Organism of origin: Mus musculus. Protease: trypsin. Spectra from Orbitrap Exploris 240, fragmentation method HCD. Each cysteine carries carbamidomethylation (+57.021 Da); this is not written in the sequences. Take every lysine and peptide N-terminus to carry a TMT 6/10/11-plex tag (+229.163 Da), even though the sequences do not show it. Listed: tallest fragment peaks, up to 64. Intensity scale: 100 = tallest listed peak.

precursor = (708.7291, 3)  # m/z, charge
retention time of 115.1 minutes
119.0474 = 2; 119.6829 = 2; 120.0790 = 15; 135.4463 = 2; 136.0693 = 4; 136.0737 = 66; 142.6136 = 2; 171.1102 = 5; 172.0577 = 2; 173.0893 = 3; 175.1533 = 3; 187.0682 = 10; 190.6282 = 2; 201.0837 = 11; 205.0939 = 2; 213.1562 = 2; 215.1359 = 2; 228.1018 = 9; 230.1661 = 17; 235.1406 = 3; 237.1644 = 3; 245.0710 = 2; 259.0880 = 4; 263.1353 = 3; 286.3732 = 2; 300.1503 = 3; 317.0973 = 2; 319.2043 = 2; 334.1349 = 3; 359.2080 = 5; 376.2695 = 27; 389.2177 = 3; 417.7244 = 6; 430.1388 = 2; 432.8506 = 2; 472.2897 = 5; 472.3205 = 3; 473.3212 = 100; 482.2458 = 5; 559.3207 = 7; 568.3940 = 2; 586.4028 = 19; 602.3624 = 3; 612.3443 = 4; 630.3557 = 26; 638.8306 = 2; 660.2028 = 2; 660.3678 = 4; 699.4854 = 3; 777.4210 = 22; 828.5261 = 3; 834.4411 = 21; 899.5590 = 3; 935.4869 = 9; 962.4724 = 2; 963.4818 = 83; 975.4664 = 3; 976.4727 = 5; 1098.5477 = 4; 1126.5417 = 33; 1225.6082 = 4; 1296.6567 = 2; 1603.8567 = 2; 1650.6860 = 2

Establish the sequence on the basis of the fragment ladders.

The 3+ precursor ion, m/z 708.7291, has neutral mass 2123.165 Da.

y series (read from the C-terminus; start 19.018, water plus a proton):
y1 376.2695: +357.2517 = K(+229.16)
y2 473.3212: +97.0517 = P
y3 586.4028: +113.0816 = L/I
y4 699.4854: +113.0826 = L/I
y5 828.5261: +129.0407 = E
y6 899.5590: +71.0329 = A
Remainder from the last y ion to MH+: 1224.61 = residues not identified by this step

b ions, from the N-terminus, starting at a proton (1.007):
b1 359.2080: +358.2007 = a gap consistent with E, after taking off the terminal +229.16
b2 472.2897: +113.0817 = L/I
b3 559.3207: +87.0310 = S
b4 630.3557: +71.0350 = A
b5 777.4210: +147.0653 = F
b6 834.4411: +57.0201 = G
b7 963.4818: +129.0407 = E
b8 1126.5417: +163.0599 = Y
b9 1225.6082: +99.0665 = V
b10 1296.6567: +71.0485 = A

These steps get as far as (358.2007 Da)LSAFGEYVAELLPK, leaving the gaps open. Read L as L or I.

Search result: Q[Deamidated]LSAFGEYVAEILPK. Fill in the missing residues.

[TMT6plex]-Q[Deamidated] weighs 358.206, for the gap of 358.2007.
Peptide mass: 2123.192 Da (calculated).

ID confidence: very high
Assignments:
120.0790	imm. F
136.0737	imm. Y
171.1102	internal VA
173.0893	internal AE-CO
187.0682	internal GE
201.0837	internal AE
205.0939	internal FG
230.1661	tag ion
235.1406	internal YV-CO
237.1644	y2^2
263.1353	internal YV
300.1503	internal VAE
334.1349	internal FGE
359.2080	b1
376.2695	y1
472.2897	b2
473.3212	y2
559.3207	b3
568.3940	y3-H2O
586.4028	y3
602.3624	a4
612.3443	b4-H2O
630.3557	b4
699.4854	y4
777.4210	b5
828.5261	y5
834.4411	b6
899.5590	y6
935.4869	a7
963.4818	b7
1098.5477	a8
1126.5417	b8
1225.6082	b9
1296.6567	b10